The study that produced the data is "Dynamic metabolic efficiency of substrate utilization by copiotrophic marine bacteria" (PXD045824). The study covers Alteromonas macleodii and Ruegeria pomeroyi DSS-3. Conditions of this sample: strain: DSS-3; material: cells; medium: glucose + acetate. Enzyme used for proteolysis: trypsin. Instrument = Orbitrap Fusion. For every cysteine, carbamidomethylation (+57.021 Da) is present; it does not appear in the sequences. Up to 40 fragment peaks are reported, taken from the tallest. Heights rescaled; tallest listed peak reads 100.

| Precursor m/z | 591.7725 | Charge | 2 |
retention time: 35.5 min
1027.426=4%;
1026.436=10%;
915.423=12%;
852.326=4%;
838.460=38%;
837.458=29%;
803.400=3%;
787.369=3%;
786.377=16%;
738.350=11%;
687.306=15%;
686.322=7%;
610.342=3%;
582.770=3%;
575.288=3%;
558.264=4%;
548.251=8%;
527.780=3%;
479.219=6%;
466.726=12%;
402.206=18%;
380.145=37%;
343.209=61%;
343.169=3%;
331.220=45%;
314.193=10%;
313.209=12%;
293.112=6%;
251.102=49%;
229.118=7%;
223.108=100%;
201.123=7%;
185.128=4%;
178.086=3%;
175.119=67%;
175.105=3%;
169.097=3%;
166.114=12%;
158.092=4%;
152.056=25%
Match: SYEVEEDRR (confident)
Modified residues: none | Formula: C48H75N15O20 | Mass error: -0.7 ppm | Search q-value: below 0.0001 | Protein's organism: Ruegeria pomeroyi | Measured neutral mass: 1181.530 Da | Stretches of unproven order: E6-D7
Fragment assignments: 158.092 = y1-NH3; 175.119 = y1; 201.123 = internal-EV-CO; 223.108 = a2; 229.118 = internal-EV; 251.102 = b2; 293.112 = internal-YE; 313.209 = y2-H2O; 314.193 = y2-NH3; 331.220 = y2; 380.145 = b3; 402.206 = y6²⁺; 466.726 = y7²⁺; 479.219 = b4; 548.251 = y8²⁺; 558.264 = y4-NH3; 575.288 = y4; 582.770 = precursor-H2O²⁺; 686.322 = y5-H2O; 687.306 = y5-NH3; 786.377 = y6-NH3; 803.400 = y6; 852.326 = b7; 915.423 = y7-NH3